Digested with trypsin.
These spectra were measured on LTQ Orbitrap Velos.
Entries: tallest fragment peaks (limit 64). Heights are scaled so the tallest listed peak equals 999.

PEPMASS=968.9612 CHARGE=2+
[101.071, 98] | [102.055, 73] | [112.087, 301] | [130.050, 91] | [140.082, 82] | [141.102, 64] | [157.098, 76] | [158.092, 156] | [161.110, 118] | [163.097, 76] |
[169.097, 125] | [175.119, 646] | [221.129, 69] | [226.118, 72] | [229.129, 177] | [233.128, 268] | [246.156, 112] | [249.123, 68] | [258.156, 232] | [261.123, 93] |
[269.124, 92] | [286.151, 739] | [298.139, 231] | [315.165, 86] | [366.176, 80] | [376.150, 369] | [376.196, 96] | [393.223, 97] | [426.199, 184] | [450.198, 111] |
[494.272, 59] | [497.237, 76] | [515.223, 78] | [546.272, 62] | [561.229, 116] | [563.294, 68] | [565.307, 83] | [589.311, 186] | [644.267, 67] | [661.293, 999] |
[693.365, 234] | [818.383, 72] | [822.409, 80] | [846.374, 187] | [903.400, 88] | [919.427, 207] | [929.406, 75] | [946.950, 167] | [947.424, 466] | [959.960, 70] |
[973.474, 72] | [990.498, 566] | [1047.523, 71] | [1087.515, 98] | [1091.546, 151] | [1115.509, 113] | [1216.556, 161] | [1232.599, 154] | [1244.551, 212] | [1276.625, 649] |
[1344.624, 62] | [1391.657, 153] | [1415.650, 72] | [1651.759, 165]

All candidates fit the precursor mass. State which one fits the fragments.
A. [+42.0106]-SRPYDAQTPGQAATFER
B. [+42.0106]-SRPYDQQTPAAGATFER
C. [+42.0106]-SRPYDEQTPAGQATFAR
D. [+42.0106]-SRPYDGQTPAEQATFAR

D ([+42.0106]-SRPYDGQTPAEQATFAR).

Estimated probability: 99%
Annotated peaks: 175.119 = y1, 246.156 = y2, 393.223 = y3, 494.272 = y4, 565.307 = y5, 693.365 = y6, 822.409 = y7, 990.498 = y9, 1091.546 = y10, 1276.625 = y12, 1391.657 = y13, 1651.759 = y15, 130.050 = b1, 286.151 = b2, 546.272 = b4, 661.293 = b5, 846.374 = b7, 947.424 = b8, 1115.509 = b10, 1244.551 = b11, 158.092 = y1-17, 229.129 = y2-17, 376.196 = y3-17, 973.474 = y9-17, 269.124 = b2-17, 366.176 = b3-17, 644.267 = b5-17, 929.406 = b8-18, 102.055 = a1, 258.156 = a2, 818.383 = a7, 919.427 = a8, 1087.515 = a10, 1216.556 = a11, 959.960 = prec-18^2+, 141.102 = PA-28 internal, 169.097 = PA internal, 221.129 = TF-28 internal, 233.128 = PY-28 internal, 249.123 = TF internal, 261.123 = PY internal, 298.139 = PAE internal, 376.150 = PYD internal, 426.199 = PAEQ internal, 497.237 = PAEQA internal, 561.229 = PYDGQ internal, 101.071 = immonium Q, 112.087 = immonium R-17